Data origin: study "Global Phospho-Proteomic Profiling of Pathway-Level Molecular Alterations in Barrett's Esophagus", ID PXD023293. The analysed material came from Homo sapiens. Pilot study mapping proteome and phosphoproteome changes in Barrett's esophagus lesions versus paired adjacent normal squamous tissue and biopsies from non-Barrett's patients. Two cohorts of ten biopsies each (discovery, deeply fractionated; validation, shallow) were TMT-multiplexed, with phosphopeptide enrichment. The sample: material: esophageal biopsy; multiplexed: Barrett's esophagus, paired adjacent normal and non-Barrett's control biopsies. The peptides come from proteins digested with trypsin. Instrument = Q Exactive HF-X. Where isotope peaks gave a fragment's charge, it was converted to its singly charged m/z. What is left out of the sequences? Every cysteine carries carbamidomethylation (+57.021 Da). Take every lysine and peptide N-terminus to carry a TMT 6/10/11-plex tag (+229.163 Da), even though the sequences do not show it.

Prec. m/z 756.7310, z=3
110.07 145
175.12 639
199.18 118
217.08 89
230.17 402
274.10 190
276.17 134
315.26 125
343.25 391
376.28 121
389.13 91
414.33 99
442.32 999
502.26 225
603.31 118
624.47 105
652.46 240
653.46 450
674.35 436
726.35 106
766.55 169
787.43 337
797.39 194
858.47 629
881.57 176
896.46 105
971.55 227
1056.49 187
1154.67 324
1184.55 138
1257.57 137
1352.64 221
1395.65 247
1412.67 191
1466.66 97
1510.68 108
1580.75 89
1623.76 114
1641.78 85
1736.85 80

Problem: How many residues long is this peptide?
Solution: The peptide has 18 residues.

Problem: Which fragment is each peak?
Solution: [(175.12, "y1"), (276.17, "y2"), (502.26, "y4"), (726.35, "y6"), (797.39, "y7"), (896.46, "y8"), (1056.49, "y9"), (1184.55, "y10"), (603.31, "b3"), (674.35, "b4"), (787.43, "b5"), (858.47, "b6"), (971.55, "b7"), (110.07, "imm(H)"), (230.17, "whole tag")]

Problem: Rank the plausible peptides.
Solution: {"VCNALALLQCVASHPETR": 0.99}